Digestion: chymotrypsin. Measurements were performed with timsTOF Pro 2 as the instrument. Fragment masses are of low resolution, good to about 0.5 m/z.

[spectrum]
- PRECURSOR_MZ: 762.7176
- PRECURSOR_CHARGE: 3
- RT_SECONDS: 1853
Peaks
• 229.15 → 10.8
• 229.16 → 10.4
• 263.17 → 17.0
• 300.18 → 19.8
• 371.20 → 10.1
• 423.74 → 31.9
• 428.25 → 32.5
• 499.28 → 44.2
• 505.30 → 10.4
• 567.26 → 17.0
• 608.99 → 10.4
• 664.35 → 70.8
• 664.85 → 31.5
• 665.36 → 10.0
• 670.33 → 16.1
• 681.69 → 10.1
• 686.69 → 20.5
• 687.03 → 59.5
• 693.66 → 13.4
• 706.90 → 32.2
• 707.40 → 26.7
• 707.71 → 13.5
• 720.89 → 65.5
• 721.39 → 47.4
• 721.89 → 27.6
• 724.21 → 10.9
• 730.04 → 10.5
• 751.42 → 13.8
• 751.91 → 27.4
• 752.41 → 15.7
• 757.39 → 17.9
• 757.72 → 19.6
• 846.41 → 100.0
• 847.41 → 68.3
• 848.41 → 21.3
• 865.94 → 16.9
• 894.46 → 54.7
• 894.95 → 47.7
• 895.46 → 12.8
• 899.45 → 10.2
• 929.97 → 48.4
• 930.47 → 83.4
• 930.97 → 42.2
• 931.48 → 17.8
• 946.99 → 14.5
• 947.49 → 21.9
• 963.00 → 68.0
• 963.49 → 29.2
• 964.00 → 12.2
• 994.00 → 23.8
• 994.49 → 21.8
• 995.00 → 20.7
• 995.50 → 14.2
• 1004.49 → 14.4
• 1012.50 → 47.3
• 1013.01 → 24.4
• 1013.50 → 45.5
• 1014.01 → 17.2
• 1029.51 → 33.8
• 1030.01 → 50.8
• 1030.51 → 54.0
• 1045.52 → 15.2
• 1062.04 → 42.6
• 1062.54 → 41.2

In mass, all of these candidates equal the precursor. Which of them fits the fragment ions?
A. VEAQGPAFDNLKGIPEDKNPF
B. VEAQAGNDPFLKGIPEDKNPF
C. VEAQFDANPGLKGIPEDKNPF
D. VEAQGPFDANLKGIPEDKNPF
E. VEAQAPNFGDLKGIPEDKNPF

Option: B; peptide: VEAQAGNDPFLKGIPEDKNPF. b and y ions that find a matching peak: 14 for A, 18 for B, 13 for C, 15 for D and 16 for E.

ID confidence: 0.99
Explained peaks: 263.17 = y(2) | 505.30 = y(4) | 846.41 = y(7) | 423.74 = y(7)++ | 751.42 = y(13)++ | 865.94 = y(15)++ | 894.46 = y(16)++ | 930.47 = y(17)++ | 994.00 = y(18)++ | 1030.01 = y(19)++ | 687.03 = y(19)+++ | 730.04 = y(20)+++ | 229.15 = b(2) | 300.18 = b(3) | 428.25 = b(4) | 499.28 = b(5) | 670.33 = b(7) | 664.35 = b(13)++ | 720.89 = b(14)++ | 1012.50 = b(19)++ | 847.41 = y(7) M+1